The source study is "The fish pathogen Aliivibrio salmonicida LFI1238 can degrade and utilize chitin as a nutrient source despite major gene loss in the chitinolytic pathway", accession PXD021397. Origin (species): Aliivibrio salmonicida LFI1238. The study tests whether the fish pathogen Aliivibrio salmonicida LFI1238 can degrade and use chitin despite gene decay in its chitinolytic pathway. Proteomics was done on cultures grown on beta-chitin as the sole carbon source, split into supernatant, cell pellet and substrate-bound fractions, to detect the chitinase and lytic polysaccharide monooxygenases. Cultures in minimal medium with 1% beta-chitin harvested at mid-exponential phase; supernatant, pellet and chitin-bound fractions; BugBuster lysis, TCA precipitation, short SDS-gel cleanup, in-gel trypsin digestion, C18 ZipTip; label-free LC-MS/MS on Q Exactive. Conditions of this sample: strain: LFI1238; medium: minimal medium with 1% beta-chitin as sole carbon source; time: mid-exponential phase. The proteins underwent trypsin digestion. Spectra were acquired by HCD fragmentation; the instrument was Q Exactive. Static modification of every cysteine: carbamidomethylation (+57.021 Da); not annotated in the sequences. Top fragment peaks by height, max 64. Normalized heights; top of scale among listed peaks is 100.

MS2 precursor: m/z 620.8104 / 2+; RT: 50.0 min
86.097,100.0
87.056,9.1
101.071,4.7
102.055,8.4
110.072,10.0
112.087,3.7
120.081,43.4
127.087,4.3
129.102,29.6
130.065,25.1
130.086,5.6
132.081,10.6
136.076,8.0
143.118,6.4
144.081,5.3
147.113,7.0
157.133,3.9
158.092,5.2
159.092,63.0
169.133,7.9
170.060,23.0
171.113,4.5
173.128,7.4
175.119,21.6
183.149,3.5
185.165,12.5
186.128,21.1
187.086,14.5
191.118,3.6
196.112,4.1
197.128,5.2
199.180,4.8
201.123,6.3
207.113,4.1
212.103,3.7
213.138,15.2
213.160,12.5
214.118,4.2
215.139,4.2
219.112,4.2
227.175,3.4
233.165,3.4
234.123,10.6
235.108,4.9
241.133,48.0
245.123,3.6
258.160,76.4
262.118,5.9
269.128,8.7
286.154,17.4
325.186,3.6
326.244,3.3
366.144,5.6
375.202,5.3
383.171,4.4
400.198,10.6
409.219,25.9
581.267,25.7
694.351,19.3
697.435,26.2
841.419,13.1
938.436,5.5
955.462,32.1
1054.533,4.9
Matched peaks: 175.119 y1, 409.219 y3, 581.267 y5, 694.351 y6, 841.419 y7, 955.462 y8, 1054.533 y9, 286.154 b2, 400.198 b3, 158.092 y1-NH3, 245.123 y2-NH3, 938.436 y8-NH3, 383.171 b3-NH3, 258.160 a2, 143.118 int(LG-CO), 171.113 int(LG), 207.113 int(FS-CO), 214.118 int(VN), 234.123 int(NF-CO), 235.108 int(FS), 262.118 int(NF), 375.202 int(NFL), 86.097 Imm-L/I, 87.056 Imm-N, 112.087 Imm-R-NH3, 120.081 Imm-F, 159.092 Imm-W
Peptide call: WVNFLGDFSR 99%
Modifications: none; Molecular formula: C59H81N15O15; Theoretical neutral mass: 1239.6037 Da; Bonds covered: 7 of 9; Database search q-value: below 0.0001; From protein: Phospholipase D (VSAL_I2081, B6EI29); Taxon: Aliivibrio salmonicida; Observed mass: 1239.606 Da